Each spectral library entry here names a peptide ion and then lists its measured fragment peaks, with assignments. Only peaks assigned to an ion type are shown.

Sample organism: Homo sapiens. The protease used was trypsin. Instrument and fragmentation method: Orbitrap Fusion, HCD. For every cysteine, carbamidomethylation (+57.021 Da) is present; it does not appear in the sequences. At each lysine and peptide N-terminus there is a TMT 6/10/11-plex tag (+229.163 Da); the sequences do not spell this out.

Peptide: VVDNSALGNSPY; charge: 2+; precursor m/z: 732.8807
136.076 Th / 12.1 imm(Y)
157.097 Th / 12.8 int(SP-CO)
167.081 Th / 4.8 int(SP-H2O)
172.071 Th / 5.5 int(GN)
182.080 Th / 4.6 y1
185.092 Th / 13.9 int(SP)
230.170 Th / 86.3 cleaved tag
259.104 Th / 7.4 int(GNS)
279.134 Th / 100.0 y2
301.243 Th / 12.6 a1
329.238 Th / 24.5 b1
348.154 Th / 5.1 y3-H2O
366.163 Th / 8.1 y3
428.305 Th / 11.6 b2
543.332 Th / 32.3 b3
657.369 Th / 23.1 b4
716.406 Th / 11.9 a5
726.398 Th / 14.3 b5-H2O
744.408 Th / 34.9 b5
787.448 Th / 15.2 a6
797.437 Th / 11.3 b6-H2O
798.412 Th / 4.6 b6-NH3
815.446 Th / 57.8 b6
900.525 Th / 6.0 a7
928.526 Th / 16.9 b7
985.546 Th / 12.4 b8
1099.586 Th / 10.7 b9
Estimated confidence: 99%

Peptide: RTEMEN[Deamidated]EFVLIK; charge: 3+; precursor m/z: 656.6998
120.080 Th / 63.4 imm(F)
230.170 Th / 82.3 cleaved tag
245.077 Th / 4.7 int(EN[Deamidated])
277.117 Th / 4.4 int(EF)
308.685 Th / 12.2 b3²⁺
374.204 Th / 5.2 b4²⁺
376.275 Th / 88.3 y1
438.725 Th / 24.4 b5²⁺
487.231 Th / 4.3 b6-H2O²⁺
489.359 Th / 63.6 y2
496.238 Th / 100.0 b6²⁺
560.759 Th / 42.7 b7²⁺
599.334 Th / 13.1 b3-NH3
602.443 Th / 53.8 y3
616.358 Th / 6.9 b3
634.291 Th / 17.2 b8²⁺
683.828 Th / 8.8 b9²⁺
701.515 Th / 13.4 y4
730.374 Th / 8.7 b4-NH3
876.442 Th / 11.1 b5
974.441 Th / 4.4 b6-NH3
977.618 Th / 13.6 y6
991.469 Th / 22.9 b6
1103.485 Th / 7.0 b7-NH3
1120.510 Th / 19.7 b7
1239.589 Th / 10.9 a8
1267.581 Th / 8.0 b8
Estimated confidence: 99%